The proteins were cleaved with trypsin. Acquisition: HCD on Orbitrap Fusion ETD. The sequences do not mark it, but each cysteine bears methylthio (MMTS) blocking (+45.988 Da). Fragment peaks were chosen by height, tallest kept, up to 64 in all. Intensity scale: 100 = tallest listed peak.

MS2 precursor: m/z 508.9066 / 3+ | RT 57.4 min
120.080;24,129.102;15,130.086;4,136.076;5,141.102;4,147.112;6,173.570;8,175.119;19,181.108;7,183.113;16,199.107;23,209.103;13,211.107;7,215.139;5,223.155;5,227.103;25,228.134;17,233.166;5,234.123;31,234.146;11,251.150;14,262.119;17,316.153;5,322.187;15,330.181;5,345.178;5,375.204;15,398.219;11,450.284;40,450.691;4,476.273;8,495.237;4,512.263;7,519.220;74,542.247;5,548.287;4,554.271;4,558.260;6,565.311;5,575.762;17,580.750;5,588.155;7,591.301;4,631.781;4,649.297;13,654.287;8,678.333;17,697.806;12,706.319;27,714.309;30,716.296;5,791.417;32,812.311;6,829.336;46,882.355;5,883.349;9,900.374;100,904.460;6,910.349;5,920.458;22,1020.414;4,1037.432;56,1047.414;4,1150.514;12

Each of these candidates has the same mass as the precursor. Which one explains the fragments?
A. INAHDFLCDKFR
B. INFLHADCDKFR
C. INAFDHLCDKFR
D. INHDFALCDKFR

Candidate B, INFLHADCDKFR. Ion matches (b and y): 8 for A, 16 for B, 8 for C and 8 for D.

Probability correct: 99%
Ions assigned: 900.374: y7; 519.220: y8++; 1037.432: y8; 829.336: y6; 450.284: y3; 234.123: internal NF-CO; 714.309: y5; 706.319: y11++; 120.080: immonium F; 175.119: y1; 228.134: b2; 575.762: y9++; 262.119: internal NF; 322.187: y2; 375.204: b3; 251.150: internal LH; 209.103: internal HA; 649.297: y10++; 697.806: y11-NH3++; 1150.514: y9; 398.219: internal FLH; 883.349: y7-NH3; 181.108: internal HA-CO; 211.107: b2-NH3; 512.263: internal NFLH; 812.311: y6-NH3; 882.355: y7-H2O; 223.155: internal LH-CO; 565.311: y4; 1020.414: y8-NH3; 548.287: y4-NH3; 450.691: y7++